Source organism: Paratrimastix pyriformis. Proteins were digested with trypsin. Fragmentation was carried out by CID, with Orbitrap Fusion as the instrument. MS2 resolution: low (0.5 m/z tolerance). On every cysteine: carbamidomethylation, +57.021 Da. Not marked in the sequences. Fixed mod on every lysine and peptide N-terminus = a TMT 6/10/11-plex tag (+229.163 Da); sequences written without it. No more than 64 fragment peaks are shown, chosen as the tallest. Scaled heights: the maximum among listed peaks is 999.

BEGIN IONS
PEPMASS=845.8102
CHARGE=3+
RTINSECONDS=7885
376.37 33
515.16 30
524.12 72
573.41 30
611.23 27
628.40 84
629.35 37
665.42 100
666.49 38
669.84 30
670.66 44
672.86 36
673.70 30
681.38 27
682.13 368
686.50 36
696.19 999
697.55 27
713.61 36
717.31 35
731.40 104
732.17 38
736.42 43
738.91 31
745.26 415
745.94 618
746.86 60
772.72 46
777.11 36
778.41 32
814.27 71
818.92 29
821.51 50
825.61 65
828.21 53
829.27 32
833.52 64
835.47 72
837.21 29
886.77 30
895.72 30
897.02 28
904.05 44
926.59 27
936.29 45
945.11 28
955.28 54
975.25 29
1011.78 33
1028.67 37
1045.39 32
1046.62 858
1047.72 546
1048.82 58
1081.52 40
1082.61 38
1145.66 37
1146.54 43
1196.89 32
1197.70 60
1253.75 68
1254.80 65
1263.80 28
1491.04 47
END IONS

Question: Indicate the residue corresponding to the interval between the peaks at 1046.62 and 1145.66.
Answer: Between the peaks lies a gap of 99.04, matching valine (V), for which the residue mass is 99.07.

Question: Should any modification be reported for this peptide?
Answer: Negative.

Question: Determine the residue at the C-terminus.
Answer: The residue is lysine (K).

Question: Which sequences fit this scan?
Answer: ALTLPGLWDGHVPQGVGTMK, 0.99

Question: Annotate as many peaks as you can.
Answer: {"376.37": "y1", "665.42": "y4", "821.51": "y6", "1046.62": "y8", "1145.66": "y9", "628.40": "b4", "895.72": "b7", "1253.75": "b10", "696.19": "b11^2+", "745.26": "b12^2+", "1028.67": "y8-H2O", "697.55": "a5", "629.35": "b4 isotope", "666.49": "y4 isotope", "1047.72": "y8 isotope", "1254.80": "b10 isotope"}

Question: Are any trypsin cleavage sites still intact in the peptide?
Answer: None were missed.